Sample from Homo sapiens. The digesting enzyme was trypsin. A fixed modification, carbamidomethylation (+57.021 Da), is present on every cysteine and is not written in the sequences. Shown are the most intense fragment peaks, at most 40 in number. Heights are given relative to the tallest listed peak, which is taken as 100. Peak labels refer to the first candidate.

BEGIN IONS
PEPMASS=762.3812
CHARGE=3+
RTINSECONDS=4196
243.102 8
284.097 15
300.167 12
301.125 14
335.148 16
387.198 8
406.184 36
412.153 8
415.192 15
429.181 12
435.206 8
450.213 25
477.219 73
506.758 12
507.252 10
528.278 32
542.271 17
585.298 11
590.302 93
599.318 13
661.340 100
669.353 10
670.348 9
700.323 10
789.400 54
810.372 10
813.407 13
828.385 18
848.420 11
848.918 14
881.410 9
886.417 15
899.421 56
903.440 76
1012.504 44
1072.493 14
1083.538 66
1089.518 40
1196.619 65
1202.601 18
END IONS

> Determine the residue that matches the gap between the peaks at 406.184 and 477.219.
Difference 71.035, in line with alanine (A) (residue mass 71.037).

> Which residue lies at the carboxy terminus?
That is arginine (R).

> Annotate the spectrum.
300.167 [LW internal], 301.125 [WN internal], 335.148 [y2], 387.198 [a4], 406.184 [y3], 415.192 [b4], 477.219 [y4], 528.278 [b5], 542.271 [LWNQ internal], 585.298 [b6], 590.302 [y5], 661.340 [y6], 700.323 [b7], 789.400 [y7], 810.372 [b8-18], 828.385 [b8], 881.410 [b9-18], 886.417 [y8-17], 899.421 [b9], 903.440 [y8], 1012.504 [b10], 1072.493 [y9-17], 1083.538 [b11], 1089.518 [y9], 1196.619 [b12], 1202.601 [y10]

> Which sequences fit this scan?
PGPYLGDQALALWNQALAACR
Confidence: very strong, 99%

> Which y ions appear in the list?
y2, y3, y4, y5, y6, y7, y8, y9 and y10.